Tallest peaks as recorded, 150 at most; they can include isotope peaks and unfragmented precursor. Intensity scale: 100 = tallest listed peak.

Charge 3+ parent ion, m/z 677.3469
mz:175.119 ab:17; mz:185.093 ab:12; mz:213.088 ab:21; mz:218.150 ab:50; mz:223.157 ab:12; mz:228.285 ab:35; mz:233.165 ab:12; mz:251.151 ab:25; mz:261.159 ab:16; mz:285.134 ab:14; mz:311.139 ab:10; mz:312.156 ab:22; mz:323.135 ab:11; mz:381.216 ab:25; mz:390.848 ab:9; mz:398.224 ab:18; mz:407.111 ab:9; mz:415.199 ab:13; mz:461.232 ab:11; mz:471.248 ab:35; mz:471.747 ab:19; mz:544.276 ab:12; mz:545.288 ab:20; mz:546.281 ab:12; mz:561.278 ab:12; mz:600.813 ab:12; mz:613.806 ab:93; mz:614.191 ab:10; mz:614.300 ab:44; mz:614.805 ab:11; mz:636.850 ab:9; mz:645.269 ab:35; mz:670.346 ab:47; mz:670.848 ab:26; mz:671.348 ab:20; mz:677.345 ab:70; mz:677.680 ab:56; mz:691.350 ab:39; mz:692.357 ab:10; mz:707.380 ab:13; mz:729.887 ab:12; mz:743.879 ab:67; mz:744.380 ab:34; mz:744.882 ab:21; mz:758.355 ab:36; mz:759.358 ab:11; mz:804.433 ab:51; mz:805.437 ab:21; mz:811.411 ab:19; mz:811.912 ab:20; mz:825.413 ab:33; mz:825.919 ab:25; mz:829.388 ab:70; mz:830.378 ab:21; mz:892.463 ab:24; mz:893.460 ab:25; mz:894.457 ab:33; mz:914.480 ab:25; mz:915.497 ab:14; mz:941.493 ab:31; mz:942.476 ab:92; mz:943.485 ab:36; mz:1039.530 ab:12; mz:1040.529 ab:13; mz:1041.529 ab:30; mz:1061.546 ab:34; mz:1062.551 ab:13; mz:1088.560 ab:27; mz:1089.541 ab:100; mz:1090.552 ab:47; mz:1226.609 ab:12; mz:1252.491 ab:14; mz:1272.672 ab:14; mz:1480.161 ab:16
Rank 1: [Acetyl]-MRDEAIALFHLFYYAK (confidence 65%); else another sequence or form (confidence 35%)
Precursor neutral mass: 2029.019 Da
Marked peaks: 218.15 = y2; 223.16 = HL-CO internal; 233.17 = LF-CO internal; 251.15 = HL internal; 261.16 = LF internal; 285.13 = FH internal; 311.14 = FY internal; 323.14 = b5++; 381.22 = y3; 415.20 = b7++; 471.25 = y7++; 471.75 = y7++ M+1; 544.28 = y4; 545.29 = FHLF internal; 613.81 = b10++; 636.85 = y10++; 645.27 = b5; 670.35 = b11++; 670.85 = b11++ M+1; 671.35 = b11++ M+2; 677.35 = precursor+++; 677.68 = precursor+++ M+1; 691.35 = y5; 692.36 = y5 M+1; 743.88 = b12++; 744.38 = b12++ M+1; 744.88 = b12++ M+2; 758.36 = b6; 759.36 = b6 M+1; 804.43 = y6; 805.44 = y6 M+1; 825.41 = b13++; 825.92 = b13++ M+1; 829.39 = b7; 914.48 = a8; 941.49 = y7; 942.48 = b8; 943.49 = b8 M+1; 1061.55 = a9; 1062.55 = a9 M+1; 1088.56 = y8; 1089.54 = b9; 1090.55 = b9 M+1; 1226.61 = b10; 1272.67 = y10

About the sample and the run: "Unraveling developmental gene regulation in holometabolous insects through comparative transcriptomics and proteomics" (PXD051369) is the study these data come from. Origin (species): Bombyx mori. The sample: material: whole animal; time: pupa, day 3 post-pupation; stage: pupa. The proteins had been digested by trypsin. Mass spectrometer Orbitrap Exploris 480, fragmentation HCD.